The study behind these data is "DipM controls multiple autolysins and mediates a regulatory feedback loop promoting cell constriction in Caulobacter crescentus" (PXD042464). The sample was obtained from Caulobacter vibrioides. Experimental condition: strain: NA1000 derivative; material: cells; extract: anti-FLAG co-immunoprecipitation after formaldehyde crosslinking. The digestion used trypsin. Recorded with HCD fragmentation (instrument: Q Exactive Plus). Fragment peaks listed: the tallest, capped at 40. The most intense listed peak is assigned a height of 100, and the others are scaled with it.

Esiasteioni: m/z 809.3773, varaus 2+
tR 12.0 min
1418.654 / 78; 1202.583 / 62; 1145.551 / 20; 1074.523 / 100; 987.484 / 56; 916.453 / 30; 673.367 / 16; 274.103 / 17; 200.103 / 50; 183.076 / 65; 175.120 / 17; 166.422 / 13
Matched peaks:
  175.120 y1
  183.076 b2-NH3
  200.103 b2
  274.103 int. SEG
  673.367 y6
  916.453 y8
  987.484 y9
  1074.523 y10
  1145.551 y11
  1202.583 y12
  1418.654 y14
Best candidate: AQSEGASANEQEAAVR (secure, 99%)
PTMs: none
Formula: C63H104N22O28
Mass error: +0.6 ppm
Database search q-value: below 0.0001
From protein: Tetratricopeptide repeat family protein (CCNA_00637, A0A0H3C7F7)
Protein positions: 553-568
Protein's organism: Caulobacter vibrioides